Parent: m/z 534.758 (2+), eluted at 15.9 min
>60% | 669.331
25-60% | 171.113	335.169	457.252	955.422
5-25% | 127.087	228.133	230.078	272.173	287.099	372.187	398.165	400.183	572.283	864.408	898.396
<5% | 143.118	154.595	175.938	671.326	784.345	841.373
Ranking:
  LGGGDPDANPR | 99%
Share of listed intensity explained: 93%
Bond coverage: 8 of 10
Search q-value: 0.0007
Source protein: Probable transcriptional regulatory protein YebC (yebC, P67176)
Location: 38-48
Precursor neutral mass: 1067.501 Da
Order taken from the database: A8-N9, P10-R11
Fragment matches: y2 272.173 | y4 457.252 | y5 572.283 | y6 669.331 | y6++ 335.169 | y7 784.345 | y8 841.373 | y9 898.396 | y10 955.422 | b2 171.113 | b3 228.133 | b5 400.183 | a2 143.118 | a5 372.187 | int GGD 230.078 | int GGGD 287.099 | int PDAN 398.165

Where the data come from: The study covers Escherichia coli and Saccharomyces cerevisiae. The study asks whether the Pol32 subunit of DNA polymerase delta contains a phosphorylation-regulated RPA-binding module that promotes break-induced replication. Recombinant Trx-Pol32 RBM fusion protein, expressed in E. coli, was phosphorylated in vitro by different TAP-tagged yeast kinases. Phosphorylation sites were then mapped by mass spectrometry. Experimental condition: material: recombinant Trx-Pol32 RBM (aa 248-264) fusion protein expressed in E. coli; treatment: in vitro kinase reaction with TAP-tagged Rim11. Enzymatic digestion was performed using trypsin. Measured on Orbitrap Exploris 480 (HCD).